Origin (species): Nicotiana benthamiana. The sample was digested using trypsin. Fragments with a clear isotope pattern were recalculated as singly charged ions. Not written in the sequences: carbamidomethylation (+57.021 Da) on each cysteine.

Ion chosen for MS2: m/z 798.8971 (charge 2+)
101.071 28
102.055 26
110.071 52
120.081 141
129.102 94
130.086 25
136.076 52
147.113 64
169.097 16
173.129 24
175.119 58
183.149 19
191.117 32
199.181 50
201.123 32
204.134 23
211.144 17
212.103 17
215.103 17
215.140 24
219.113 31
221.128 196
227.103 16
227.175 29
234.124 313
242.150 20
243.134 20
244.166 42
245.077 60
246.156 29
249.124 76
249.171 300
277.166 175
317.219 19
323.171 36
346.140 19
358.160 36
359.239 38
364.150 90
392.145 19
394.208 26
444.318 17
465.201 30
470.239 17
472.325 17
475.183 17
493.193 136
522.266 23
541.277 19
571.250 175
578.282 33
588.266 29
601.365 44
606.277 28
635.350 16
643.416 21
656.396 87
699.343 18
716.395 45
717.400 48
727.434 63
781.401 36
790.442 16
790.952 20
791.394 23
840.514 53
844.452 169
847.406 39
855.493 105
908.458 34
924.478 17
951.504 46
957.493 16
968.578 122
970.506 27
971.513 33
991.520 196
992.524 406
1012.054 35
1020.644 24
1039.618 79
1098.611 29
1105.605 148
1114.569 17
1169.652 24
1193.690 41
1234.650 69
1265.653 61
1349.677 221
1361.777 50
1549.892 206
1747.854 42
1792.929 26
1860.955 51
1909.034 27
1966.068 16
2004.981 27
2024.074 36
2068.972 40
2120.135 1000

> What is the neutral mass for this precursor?
The m/z less the proton mass (1.00728), all multiplied by 2, is 1595.780 Da.

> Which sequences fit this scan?
1) TFDEIFQDEILAR | 99%

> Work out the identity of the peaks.
imm Q	101.071
imm E	102.055
imm F	120.081
y1	175.119
a2	221.128
y2	246.156
b2	249.124
b3-H2O	346.140
y3	359.239
b3	364.150
a4	465.201
y4	472.325
b4-H2O	475.183
b4	493.193
a5	578.282
b5-H2O	588.266
y5	601.365
b5	606.277
y6	716.395
y7	844.452
y8	991.520

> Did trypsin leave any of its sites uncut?
None.

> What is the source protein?
DNA polymerase alpha subunit B (LOC107823792, A0A1S4CXX4, Nicotiana tabacum), residues 411 to 423.

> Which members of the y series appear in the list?
y1, y2, y3, y4, y5, y6, y7 and y8.